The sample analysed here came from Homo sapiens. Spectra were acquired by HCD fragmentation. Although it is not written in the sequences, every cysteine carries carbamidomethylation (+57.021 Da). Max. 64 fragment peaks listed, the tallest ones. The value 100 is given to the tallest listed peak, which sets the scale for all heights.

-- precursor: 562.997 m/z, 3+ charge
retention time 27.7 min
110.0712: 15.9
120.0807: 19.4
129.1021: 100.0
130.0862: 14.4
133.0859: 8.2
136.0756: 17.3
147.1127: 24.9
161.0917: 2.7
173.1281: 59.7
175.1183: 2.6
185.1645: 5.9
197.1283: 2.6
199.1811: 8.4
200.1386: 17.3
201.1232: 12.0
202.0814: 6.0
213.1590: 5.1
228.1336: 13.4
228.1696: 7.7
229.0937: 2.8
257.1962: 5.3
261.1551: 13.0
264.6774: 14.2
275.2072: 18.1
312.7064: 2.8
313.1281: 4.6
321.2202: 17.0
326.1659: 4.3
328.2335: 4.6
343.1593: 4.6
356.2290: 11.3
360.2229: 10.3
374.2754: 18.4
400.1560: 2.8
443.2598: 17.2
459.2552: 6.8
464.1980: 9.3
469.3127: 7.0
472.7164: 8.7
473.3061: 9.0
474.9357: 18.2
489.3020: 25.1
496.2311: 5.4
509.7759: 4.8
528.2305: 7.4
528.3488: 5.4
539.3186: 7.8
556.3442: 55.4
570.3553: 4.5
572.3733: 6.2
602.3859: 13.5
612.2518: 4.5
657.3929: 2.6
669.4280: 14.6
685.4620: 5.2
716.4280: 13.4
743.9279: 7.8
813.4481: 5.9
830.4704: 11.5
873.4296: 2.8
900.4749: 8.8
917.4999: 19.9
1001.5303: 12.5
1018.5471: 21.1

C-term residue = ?
The residue is lysine (K).

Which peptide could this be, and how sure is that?
SLKNILTSNNIDVKK, 99%

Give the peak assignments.
m/z 129.1021: y(1)-18
m/z 130.0862: y(1)-17
m/z 147.1127: y(1)
m/z 173.1281: a(2)
m/z 200.1386: internal NI-28
m/z 201.1232: b(2)
m/z 202.0814: internal SN
m/z 228.1336: internal NI
m/z 228.1696: internal VK
m/z 229.0937: internal NN
m/z 257.1962: y(2)-18
m/z 275.2072: y(2)
m/z 343.1593: internal NID
m/z 356.2290: internal LKN
m/z 374.2754: y(3)
m/z 443.2598: b(4)
m/z 459.2552: y(8)(2+)
m/z 469.3127: internal LKNI
m/z 489.3020: y(4)
m/z 509.7759: y(9)(2+)
m/z 528.3488: a(5)
m/z 539.3186: b(5)-17
m/z 556.3442: b(5)
m/z 602.3859: y(5)
m/z 669.4280: b(6)
m/z 716.4280: y(6)
m/z 743.9279: y(13)(2+)
m/z 813.4481: y(7)-17
m/z 830.4704: y(7)
m/z 900.4749: y(8)-17
m/z 917.4999: y(8)
m/z 1001.5303: y(9)-17
m/z 1018.5471: y(9)
Likely co-fragmented peptide: TPHAEDM[+15.9949]AELVIVGGK/3 at m/z 561.62, with y(3) 261.1551, y(4) 360.2229, y(5) 473.3061, y(6) 572.3733, y(7) 685.4620